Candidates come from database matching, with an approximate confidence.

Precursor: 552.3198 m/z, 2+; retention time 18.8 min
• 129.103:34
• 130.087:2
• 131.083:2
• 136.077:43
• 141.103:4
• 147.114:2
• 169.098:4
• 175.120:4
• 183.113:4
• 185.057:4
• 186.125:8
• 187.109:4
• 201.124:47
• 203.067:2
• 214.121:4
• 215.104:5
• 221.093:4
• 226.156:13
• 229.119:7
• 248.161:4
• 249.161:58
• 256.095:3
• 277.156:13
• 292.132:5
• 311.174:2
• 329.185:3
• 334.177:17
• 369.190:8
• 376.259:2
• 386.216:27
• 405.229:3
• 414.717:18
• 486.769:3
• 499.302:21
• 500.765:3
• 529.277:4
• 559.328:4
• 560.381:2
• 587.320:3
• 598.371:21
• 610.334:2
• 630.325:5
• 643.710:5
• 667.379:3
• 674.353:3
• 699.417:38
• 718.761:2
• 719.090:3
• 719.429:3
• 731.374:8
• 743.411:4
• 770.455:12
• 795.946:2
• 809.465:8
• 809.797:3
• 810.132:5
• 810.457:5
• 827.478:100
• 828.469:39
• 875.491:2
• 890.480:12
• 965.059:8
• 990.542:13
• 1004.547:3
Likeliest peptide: LYGATVIPNR
Confidence in the match: 99%
Alternatives: none
Modifications: none
Calculated mass: 1102.6135 Da
Precursor error: +10.5 ppm
Intensity explained: 64%
Source protein: DNA-directed RNA polymerase subunit beta (rpoB, A0A8S0VVU2)
Organism: Acididesulfobacillus acetoxydans
Neutral mass: 1102.625 Da
Order taken from the database: P8-N9
Identified fragments: 136.077 imm. Y; 175.120 y1; 183.113 internal TV-H2O; 201.124 internal TV; 221.093 internal YG; 249.161 a2; 277.156 b2; 292.132 internal YGA; 329.185 internal GATV; 334.177 b3; 369.190 y3-NH3; 386.216 y3; 486.769 y9-H2O++; 499.302 y4; 587.320 b6-H2O; 598.371 y5; 699.417 y6; 770.455 y7; 809.465 y8-H2O; 810.457 y8-NH3; 827.478 y8; 990.542 y9

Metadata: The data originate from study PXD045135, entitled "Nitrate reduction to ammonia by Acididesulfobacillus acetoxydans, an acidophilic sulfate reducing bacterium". The sample analysed here came from Acididesulfobacillus acetoxydans. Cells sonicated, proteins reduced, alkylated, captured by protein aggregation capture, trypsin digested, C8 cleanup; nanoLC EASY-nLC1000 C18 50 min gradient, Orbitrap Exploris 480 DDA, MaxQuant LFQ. Experimental condition: strain: DSM 29876; material: cells; medium: anoxic basal medium with glycerol and yeast extract; time: mid-exponential phase; treatment: nitrate as electron acceptor (20 mM nitrate). Proteins were digested with trypsin. Which instrument and fragmentation? Orbitrap Exploris 480 and HCD.